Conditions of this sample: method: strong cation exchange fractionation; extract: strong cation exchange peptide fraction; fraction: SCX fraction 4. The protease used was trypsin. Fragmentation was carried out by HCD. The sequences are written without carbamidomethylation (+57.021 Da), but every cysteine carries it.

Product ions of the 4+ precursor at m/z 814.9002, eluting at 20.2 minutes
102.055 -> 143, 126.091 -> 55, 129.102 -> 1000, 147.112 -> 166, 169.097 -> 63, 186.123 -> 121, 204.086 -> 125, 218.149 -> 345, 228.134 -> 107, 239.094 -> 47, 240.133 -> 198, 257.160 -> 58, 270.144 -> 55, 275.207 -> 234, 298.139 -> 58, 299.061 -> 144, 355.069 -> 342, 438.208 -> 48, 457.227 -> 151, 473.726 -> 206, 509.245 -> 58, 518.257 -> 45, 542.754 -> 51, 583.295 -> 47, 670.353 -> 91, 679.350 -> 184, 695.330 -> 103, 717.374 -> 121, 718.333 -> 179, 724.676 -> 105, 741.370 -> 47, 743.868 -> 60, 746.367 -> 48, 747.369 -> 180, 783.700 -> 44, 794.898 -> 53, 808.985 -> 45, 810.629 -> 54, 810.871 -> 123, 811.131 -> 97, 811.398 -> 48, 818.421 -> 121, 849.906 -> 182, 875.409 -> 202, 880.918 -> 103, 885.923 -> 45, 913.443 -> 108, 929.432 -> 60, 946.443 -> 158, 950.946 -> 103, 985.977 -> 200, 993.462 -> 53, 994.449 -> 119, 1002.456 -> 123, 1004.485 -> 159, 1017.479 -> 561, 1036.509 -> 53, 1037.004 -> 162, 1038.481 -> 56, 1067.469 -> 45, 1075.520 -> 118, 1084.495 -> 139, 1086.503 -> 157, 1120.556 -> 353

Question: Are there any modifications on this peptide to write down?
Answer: No.

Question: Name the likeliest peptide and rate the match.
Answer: KGEGTTTAEAAPATGSKPDEPGKAGETPSEEKK
Est. probability: 0.99

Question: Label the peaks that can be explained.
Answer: immonium E 102.055, y1-H2O 129.102, y1 147.112, b2-NH3 169.097, b2 186.123, AAP internal 240.133, GKA internal 257.160, PAT internal 270.144, y2 275.207, b3-NH3 298.139, b9++ 438.208, b10++ 473.726, b11++ 509.245, y13-H2O++ 670.353, y13++ 679.350, y6 717.374, y14++ 743.868, b8 746.367, y22+++ 747.369, y7 818.421, y16++ 849.906, b9 875.409, b19++ 885.923, b10 946.443, y19++ 985.977, y9 1004.485, b11 1017.479, y20++ 1036.509, y10 1075.520, y22++ 1120.556

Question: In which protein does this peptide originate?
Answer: Neuromodulin (GAP43, P17677), residues 81 to 113.

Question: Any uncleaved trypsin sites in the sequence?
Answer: Yes, 3; the enzyme did not cut after K1, K23 and K32.

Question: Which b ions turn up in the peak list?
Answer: b2, b8, b9, b10, b11 and b19.